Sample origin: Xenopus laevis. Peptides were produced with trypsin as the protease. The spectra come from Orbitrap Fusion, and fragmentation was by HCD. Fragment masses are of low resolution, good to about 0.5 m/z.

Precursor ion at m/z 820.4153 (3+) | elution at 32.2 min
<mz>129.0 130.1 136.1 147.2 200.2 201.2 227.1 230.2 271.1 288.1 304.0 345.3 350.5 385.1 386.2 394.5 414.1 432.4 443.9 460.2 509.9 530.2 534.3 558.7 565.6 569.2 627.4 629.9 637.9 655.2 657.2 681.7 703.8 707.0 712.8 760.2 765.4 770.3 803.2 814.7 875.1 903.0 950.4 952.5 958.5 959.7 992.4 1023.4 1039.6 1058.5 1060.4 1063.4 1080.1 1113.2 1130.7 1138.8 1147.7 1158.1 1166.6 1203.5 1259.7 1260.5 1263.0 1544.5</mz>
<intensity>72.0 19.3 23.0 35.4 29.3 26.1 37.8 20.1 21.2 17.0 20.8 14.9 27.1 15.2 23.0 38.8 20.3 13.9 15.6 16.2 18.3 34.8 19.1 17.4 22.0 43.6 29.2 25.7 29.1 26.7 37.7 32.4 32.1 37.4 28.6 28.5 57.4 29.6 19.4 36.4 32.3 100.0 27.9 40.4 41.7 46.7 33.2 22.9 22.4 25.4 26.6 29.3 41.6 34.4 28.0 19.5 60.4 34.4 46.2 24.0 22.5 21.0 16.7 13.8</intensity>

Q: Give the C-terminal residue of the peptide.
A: That is lysine (K).

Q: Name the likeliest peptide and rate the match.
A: KATLQIDQMNADLNAERSNAQK
Certainty: confident
Also possible: none close

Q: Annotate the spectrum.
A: 147.2 y1; 460.2 y4; 903.0 y16(2+); 959.7 y17(2+); 1023.4 y18(2+); 1080.1 y19(2+); 200.2 b2; 414.1 b4; 655.2 b6; 129.0 y1-H2O; 950.4 y17-H2O(2+); 712.8 b13-H2O(2+); 627.4 a6; 386.2 a4 or b7(2+); 1130.7 y10 or y20(2+)

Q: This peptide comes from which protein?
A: Myosin-9 (myh9.S, A0A1L8GGP5), residues 1754 to 1775.

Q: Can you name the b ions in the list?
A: b2, b4 and b6.

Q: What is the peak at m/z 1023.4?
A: The m/z 1023.4 peak is y18(2+), meaning the last 18 residues (QIDQMNADLNAERSNAQK), charge 2+.